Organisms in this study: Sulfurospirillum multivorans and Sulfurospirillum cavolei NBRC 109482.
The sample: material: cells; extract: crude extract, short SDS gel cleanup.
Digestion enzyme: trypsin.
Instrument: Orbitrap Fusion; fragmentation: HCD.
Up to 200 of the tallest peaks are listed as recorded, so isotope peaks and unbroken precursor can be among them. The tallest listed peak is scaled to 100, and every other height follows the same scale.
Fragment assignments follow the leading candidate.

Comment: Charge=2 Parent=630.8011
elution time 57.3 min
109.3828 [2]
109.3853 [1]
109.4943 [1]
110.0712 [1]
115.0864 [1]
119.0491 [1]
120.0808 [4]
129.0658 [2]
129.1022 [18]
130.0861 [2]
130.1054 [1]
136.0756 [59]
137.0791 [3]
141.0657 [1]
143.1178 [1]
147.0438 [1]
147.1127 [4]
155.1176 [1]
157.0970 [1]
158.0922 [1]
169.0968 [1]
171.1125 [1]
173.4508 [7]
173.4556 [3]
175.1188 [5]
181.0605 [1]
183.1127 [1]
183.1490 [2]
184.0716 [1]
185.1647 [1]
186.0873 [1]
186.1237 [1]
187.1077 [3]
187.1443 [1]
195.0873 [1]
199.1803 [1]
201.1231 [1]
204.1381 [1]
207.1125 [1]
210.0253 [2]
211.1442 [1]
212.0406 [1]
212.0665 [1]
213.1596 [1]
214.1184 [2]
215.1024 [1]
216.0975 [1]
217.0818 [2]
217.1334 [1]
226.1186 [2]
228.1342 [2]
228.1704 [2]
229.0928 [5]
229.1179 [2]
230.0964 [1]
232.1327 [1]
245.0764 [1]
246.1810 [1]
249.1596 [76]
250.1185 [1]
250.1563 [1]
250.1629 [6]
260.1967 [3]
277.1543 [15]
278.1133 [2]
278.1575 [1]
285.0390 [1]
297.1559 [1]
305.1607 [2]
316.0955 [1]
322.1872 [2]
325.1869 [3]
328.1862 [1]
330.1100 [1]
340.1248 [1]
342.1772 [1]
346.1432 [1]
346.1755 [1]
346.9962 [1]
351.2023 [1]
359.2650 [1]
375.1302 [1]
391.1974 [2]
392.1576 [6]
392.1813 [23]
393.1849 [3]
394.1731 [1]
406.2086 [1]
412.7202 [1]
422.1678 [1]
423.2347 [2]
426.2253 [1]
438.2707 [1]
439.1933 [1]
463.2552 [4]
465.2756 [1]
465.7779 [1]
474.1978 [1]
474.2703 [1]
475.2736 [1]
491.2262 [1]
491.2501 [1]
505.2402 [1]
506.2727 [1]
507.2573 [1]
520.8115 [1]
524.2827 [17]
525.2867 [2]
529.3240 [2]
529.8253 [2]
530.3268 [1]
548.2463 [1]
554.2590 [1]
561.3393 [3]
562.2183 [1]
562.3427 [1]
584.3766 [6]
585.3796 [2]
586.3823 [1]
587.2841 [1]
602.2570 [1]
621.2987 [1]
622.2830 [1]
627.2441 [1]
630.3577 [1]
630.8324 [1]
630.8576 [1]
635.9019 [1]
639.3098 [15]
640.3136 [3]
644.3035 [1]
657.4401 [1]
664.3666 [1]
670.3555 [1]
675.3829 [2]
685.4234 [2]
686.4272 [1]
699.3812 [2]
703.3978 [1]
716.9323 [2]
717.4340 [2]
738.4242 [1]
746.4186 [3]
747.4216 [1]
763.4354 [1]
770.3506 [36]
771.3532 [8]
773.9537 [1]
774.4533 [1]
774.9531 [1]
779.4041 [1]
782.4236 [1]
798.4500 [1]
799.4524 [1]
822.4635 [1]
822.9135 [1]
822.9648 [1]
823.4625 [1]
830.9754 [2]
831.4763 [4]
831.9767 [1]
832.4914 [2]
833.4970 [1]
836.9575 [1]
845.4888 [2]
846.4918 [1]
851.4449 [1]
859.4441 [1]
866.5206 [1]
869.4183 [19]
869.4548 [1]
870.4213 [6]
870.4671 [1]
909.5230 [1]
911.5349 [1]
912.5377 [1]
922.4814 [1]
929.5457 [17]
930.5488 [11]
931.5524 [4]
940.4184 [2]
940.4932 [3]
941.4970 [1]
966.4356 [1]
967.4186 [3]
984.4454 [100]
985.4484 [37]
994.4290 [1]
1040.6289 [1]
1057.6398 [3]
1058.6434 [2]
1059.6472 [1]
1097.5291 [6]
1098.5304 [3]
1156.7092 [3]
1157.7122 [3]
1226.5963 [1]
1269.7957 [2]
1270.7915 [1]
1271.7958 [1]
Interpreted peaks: {"175.1188": "y1 +R", "322.1872": "y2 +F", "423.2347": "y3 +T", "524.2827": "y4 +T", "639.3098": "y5 +D", "770.3506": "y6 +M", "869.4183": "y7 +V", "984.4454": "y8 +D", "1097.5291": "y9 +I", "277.1543": "b2 +YI", "392.1813": "b3 +D", "491.2501": "b4 +V", "158.0922": "y1-NH3", "305.1607": "y2-NH3", "406.2086": "y3-NH3", "506.2727": "y4-H2O", "507.2573": "y4-NH3", "621.2987": "y5-H2O", "966.4356": "y8-H2O", "967.4186": "y8-NH3", "249.1596": "a2", "463.2552": "a4", "187.1077": "int. DV-CO", "201.1231": "int. ID-CO", "215.1024": "int. DV", "217.0818": "int. DT", "229.1179": "int. ID", "328.1862": "int. IDV", "346.1432": "int. DVM", "120.0808": "Imm-F", "136.0756": "Imm-Y", "137.0791": "Imm-Y isotope", "250.1629": "a2 isotope", "278.1575": "b2 isotope", "393.1849": "b3 isotope", "525.2867": "y4 isotope", "640.3136": "y5 isotope", "771.3532": "y6 isotope", "870.4213": "y7 isotope", "985.4484": "y8 isotope", "1098.5304": "y9 isotope"}
Shortlist:
#1 YIDVMDTTFR - 99%
Mods: none
Formula: C56H85N13O18S
Calculated monoisotopic mass: 1259.5856 Da
Bond coverage: 9 of 9
Observed mass: 1259.588 Da
Looks chimeric with: AGVNNYIVKPFTPQVLK/3 at m/z 630.03, with b2 129.0658, y1 147.1127, b3 228.1342, y2 260.1967, b4 342.1772, y3 359.2650, y5 584.3766, y6 685.4234, y7 832.4914, y8 929.5457, y9 1057.6398, y10 1156.7092, y11 1269.7957